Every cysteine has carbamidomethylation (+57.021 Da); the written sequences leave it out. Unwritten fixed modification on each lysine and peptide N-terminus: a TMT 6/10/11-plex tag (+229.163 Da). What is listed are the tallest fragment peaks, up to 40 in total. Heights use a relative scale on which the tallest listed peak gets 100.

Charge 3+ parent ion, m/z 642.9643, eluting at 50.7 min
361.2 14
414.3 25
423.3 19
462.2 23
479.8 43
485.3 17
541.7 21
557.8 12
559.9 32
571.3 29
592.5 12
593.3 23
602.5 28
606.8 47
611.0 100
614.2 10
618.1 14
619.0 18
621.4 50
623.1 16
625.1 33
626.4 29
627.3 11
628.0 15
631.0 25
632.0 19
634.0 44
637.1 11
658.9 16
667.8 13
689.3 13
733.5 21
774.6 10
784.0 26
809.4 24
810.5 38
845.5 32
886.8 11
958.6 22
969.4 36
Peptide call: QEGETAICSEMTADR (secure)
Precursor error: +2.5 ppm
Matched intensity: 43%
Protein match: DNA repair protein XRCC4 (XRCC4, Q13426)
Precursor neutral mass: 1925.871 Da
Order not shown by the fragments: Q1-E4, T5-A6, S9-E10, A13-R15
Identified fragments: {"y3": 361.2, "y4": 462.2, "b7^2": 479.8, "y8^2": 485.3, "y9^2": 541.7, "b8^2": 559.9, "y5": 593.3, "y11-H2O^2": 619.0, "y11^2": 628.0, "prec-H2O^3": 637.1, "b10-H2O^2": 658.9, "b11^2": 733.5, "b12^2": 784.0, "y7": 809.4, "b13-H2O^2": 810.5, "b6": 845.5, "b7": 958.6, "y8": 969.4}

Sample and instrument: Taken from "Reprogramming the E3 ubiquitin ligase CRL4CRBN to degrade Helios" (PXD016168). Material from Homo sapiens was analysed. Experimental condition: run type: fraction series; strain: Jurkat; material: cells; health: T-cell acute lymphoblastic leukemia cell line; time: 4 hours; tmt channels: vehicle (DMSO) x3, ALV1 1 µM, ALV2 1 µM; fraction: 19. The protein sample was treated with trypsin for digestion. MS instrument: Orbitrap Fusion Lumos | fragmentation: CID. Low-resolution MS/MS; allow 0.5 m/z on fragment masses.